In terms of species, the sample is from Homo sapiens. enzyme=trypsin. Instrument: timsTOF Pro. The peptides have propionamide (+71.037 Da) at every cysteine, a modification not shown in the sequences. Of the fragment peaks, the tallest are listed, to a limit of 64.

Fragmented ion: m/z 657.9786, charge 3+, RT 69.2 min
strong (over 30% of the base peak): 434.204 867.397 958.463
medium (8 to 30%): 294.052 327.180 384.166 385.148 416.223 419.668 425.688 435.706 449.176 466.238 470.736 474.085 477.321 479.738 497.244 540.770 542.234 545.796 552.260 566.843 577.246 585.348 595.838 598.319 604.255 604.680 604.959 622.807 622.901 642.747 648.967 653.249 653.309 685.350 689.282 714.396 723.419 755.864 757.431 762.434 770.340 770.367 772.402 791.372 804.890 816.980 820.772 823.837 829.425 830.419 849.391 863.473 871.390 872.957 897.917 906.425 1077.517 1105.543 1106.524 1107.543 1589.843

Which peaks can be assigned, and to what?
384.17 (y3) | 542.23 (y5) | 770.34 (y7) | 867.40 (y8) | 434.20 (y8++) | 585.35 (b5) | 714.40 (b6) | 829.43 (b7) | 958.46 (b8) | 479.74 (b8++) | 1105.54 (b9) | 849.39 (y8-H2O) | 425.69 (y8-NH3++) | 470.74 (b8-H2O++) | 689.28 (internal-PAEDEF)

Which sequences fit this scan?
1. LRFPAEDEFPDLSAHNN [0.99]

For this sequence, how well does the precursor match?
Calculated m/z 657.9780 implies an error of +0.9 ppm.